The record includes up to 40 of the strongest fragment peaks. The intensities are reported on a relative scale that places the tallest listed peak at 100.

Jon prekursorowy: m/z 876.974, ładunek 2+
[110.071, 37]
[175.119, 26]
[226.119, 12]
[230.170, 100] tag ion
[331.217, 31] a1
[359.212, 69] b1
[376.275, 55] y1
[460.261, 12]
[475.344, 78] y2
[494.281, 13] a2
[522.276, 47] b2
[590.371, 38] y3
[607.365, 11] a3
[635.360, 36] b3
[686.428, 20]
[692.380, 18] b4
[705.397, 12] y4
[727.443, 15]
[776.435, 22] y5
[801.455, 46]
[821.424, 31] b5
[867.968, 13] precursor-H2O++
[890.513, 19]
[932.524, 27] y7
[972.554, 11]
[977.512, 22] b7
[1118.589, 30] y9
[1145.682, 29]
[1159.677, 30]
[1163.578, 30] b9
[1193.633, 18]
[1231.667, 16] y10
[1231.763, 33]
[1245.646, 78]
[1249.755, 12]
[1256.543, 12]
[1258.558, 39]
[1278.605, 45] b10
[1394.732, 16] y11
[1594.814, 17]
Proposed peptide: (tmt)-EYLGEGVADDVK(tmt)
Estimated probability: 99%
PTMs: a TMT 6/10/11-plex tag on the N-terminus and a TMT 6/10/11-plex tag on K12; Formula: C72[13C]8H127N15[15N]2O26; Monoisotopic mass: 1751.9347 Da; Bonds covered: 10 of 11

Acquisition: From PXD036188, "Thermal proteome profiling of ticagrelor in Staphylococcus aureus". Taxonomy: Staphylococcus aureus. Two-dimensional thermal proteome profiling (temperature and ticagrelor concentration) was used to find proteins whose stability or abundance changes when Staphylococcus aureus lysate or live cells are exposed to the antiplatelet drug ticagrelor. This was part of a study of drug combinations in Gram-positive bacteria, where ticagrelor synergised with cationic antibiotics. Conditions of this sample: tmt mix: ticagrelor doses and temperatures (2D thermal proteome profiling). For digestion, trypsin was used. Analysis was carried out on Q Exactive.